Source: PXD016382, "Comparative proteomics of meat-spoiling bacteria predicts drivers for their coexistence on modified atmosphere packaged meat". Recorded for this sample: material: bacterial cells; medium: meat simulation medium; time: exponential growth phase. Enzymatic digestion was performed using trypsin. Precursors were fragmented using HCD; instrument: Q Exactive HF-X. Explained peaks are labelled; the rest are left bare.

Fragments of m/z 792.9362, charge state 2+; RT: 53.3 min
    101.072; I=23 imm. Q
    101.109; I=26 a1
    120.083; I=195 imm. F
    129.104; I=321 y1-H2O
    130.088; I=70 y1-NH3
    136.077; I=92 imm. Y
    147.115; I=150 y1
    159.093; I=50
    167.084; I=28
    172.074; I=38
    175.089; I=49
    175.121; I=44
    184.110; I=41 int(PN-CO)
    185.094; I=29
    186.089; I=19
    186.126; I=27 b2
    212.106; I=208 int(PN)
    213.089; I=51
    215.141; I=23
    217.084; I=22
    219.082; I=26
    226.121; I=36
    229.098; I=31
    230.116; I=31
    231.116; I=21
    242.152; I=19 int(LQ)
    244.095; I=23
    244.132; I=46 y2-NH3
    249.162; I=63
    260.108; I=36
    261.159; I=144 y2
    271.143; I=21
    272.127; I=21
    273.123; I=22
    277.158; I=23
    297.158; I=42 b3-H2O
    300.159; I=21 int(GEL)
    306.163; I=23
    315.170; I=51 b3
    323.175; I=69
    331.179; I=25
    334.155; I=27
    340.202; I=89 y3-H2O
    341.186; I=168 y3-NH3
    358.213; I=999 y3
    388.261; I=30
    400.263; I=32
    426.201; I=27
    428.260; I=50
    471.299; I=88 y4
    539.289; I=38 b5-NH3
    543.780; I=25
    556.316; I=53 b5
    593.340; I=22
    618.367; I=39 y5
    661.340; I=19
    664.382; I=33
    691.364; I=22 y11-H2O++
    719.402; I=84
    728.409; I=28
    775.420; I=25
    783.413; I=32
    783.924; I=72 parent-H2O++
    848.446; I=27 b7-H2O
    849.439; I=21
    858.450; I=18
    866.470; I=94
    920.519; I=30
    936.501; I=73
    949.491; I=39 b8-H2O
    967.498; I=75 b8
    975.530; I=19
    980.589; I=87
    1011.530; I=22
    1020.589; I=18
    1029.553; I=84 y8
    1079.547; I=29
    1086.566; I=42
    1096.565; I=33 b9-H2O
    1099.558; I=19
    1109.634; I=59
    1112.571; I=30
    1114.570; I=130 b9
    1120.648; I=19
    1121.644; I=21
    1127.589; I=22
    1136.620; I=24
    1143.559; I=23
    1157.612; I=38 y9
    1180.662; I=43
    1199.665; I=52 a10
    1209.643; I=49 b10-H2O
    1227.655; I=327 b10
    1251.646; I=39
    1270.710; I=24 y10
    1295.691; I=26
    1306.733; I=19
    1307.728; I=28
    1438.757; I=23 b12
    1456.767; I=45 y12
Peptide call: KGELQYFTFLPNK, probability 99%
Chemical formula: C76H113N17O20
Intensity explained: 66%
Cleavages seen: 10 of 12
Species: Leuconostoc gelidum
Observed mass: 1583.858 Da
Order not fixed by the main ion series: Y6-T8